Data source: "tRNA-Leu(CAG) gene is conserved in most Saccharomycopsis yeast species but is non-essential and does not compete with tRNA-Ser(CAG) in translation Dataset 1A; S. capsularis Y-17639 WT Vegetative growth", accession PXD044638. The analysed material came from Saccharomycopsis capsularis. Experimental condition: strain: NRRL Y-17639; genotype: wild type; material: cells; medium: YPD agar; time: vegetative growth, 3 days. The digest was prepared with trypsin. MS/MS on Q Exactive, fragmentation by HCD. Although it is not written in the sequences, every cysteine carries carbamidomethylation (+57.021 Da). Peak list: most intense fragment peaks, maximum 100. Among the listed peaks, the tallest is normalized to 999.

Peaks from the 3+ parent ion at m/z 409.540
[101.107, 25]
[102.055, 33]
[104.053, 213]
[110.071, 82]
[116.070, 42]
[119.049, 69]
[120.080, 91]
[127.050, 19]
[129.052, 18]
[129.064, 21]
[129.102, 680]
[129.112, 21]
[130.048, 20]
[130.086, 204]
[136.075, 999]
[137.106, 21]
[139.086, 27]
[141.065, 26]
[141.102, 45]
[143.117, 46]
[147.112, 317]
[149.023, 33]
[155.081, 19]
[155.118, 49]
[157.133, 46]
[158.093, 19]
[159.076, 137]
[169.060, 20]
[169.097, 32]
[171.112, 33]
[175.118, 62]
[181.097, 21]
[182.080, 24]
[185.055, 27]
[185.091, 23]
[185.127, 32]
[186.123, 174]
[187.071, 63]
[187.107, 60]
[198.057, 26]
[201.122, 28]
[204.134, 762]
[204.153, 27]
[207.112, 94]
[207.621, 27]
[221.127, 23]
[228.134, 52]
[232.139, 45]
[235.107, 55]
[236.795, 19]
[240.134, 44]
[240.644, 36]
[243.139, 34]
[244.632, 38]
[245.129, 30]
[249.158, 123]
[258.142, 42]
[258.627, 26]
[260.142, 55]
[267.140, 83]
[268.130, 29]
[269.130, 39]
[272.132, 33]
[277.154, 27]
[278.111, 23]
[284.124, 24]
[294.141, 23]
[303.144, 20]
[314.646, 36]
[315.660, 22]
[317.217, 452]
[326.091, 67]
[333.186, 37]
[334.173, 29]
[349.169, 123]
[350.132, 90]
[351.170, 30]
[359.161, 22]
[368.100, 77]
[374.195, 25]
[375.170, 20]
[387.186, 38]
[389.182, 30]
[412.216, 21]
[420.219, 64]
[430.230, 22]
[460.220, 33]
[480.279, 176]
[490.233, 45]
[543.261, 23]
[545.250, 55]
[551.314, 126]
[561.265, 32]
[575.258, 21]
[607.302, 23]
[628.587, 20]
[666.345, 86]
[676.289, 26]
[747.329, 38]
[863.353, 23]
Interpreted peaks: y1 at 147.112, y2 at 204.134, y3 at 317.217, y4 at 480.279, y4^2 at 240.644, y5 at 551.314, y6 at 666.345, b2 at 260.142, b3 at 389.182, b4 at 490.233, b5 at 561.265, b6 at 676.289, b7 at 747.329, y1-18 at 129.102, y1-17 at 130.086, y2-18 at 186.123, y2-17 at 187.107, b5-18 at 543.261, b5-18^2 at 272.132, int(LG-28) at 143.117, int(AD-28) at 159.076, int(LG) at 171.112, int(AD) at 187.071, int(AY-28) at 207.112, int(AY) at 235.107, int(KE-18) at 240.134, int(YL-28) at 249.158, int(KE) at 258.142, int(YL) at 277.154, int(YLG) at 334.173, int(DAY) at 350.132, int(KETA) at 430.230, immonium K at 101.107, immonium E at 102.055, immonium M at 104.053, immonium Y at 136.075
Match: MKETADAYLGK
Assignment confidence: near certain, 99%
Modifications: none | Calculated monoisotopic mass: 1225.6013 Da | Intensity explained: 70% | Bond coverage: 9 of 10 | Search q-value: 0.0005 | Order not fixed by the main ion series: M1-K2